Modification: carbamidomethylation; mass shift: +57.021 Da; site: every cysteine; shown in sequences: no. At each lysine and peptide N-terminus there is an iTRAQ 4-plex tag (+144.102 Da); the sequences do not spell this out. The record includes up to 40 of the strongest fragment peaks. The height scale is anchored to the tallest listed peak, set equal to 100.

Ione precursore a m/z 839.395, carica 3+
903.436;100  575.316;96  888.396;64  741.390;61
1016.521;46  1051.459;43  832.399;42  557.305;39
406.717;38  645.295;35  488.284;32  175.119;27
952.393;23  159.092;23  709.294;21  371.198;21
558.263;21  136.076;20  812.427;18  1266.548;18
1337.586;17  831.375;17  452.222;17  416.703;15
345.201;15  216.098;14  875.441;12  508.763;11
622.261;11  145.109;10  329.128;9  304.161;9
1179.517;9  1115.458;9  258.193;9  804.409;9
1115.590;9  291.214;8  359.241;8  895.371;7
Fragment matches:
m/z 903.436: b_7
m/z 575.316: b_4
m/z 888.396: y_8-CH4SO
m/z 1016.521: b_8
m/z 1051.459: y_9-CH4SO
m/z 832.399: b_6
m/z 557.305: b_4-H2O
m/z 645.295: y_6-CH4SO
m/z 488.284: b_3
m/z 175.119: y_1
m/z 952.393: y_8
m/z 159.092: Imm-W
m/z 709.294: y_6
m/z 558.263: y_5-CH4SO
m/z 136.076: Imm-Y
m/z 1266.548: y_11-CH4SO
m/z 1337.586: y_12-CH4SO
m/z 831.375: y_7-CH4SO
m/z 216.098: int(SQ)
m/z 875.441: a_7
m/z 622.261: y_5
m/z 145.109: whole tag
m/z 329.128: int(PCA)
m/z 304.161: y_2
m/z 1179.517: y_10-CH4SO
m/z 1115.458: y_9
m/z 258.193: b_1
m/z 804.409: a_6
m/z 1115.590: b_9
m/z 359.241: b_2
m/z 895.371: y_7
Best candidate: LTESPCALVASQYGWSGNM[+15.9949]ER - very high
Modified residues: oxidation on M19 | Elemental formula: C104[13C]3H166N29[15N]O36S2 | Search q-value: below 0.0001 | Protein match: Endoplasmin (Hsp90b1, P08113) | Taxon: Mus musculus | Observed mass: 2515.163 Da | Order not shown by the fragments: P5-C6, A10-Q12, G17-M19

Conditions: Sampled organism(s): Mus musculus. Recorded for this sample: material: sperm; itraq mix: Cmtm4 knockout and wild type. The peptides result from digestion with trypsin. Mass spectrometer: Q Exactive.